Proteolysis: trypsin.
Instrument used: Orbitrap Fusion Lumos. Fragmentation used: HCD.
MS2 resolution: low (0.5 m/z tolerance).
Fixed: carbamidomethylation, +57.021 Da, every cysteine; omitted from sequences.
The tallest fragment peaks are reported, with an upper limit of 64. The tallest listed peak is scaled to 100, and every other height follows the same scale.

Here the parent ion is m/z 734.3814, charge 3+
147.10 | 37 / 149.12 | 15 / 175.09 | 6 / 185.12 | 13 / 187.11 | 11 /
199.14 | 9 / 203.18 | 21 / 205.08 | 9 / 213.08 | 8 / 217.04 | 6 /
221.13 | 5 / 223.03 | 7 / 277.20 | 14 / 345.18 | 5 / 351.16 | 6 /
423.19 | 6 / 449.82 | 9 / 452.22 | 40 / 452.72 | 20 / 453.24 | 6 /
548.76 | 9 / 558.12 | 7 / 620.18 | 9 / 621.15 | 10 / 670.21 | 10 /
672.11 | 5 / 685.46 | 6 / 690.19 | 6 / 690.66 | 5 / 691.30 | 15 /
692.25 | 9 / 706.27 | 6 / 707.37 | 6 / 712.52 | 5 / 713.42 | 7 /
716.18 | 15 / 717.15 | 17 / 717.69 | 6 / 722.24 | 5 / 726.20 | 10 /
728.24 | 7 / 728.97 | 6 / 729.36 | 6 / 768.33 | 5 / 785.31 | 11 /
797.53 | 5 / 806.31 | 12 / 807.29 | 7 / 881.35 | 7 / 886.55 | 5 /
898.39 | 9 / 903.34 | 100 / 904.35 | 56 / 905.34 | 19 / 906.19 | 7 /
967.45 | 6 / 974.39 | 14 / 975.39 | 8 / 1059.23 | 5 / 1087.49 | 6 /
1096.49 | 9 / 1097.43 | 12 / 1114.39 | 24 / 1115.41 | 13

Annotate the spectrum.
[(175.09, "y1"), (345.18, "y3"), (620.18, "y5"), (691.30, "y6"), (806.31, "y7"), (903.34, "y8"), (452.22, "y8^2"), (974.39, "y9"), (1087.49, "y10"), (785.31, "b7"), (898.39, "b8"), (449.82, "b8^2"), (1114.39, "b10"), (768.33, "b7-NH3"), (881.35, "b8-NH3"), (967.45, "b9-H2O"), (1097.43, "b10-NH3"), (548.76, "b10-H2O^2"), (807.29, "y7 M+1"), (904.35, "y8 M+1"), (975.39, "y9 M+1"), (1115.41, "b10 M+1")]

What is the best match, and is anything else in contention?
* LDLSNNQISELAPDAFQGLR | 99%

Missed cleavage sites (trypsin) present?
It has none.

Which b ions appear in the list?
b7, b8 and b10.

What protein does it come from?
Slit homolog 2 protein (Slit2, Q9R1B9), residues 329 to 348.

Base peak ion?
m/z 903.34 represents y8, namely the last 8 residues (PDAFQGLR), charge 1+.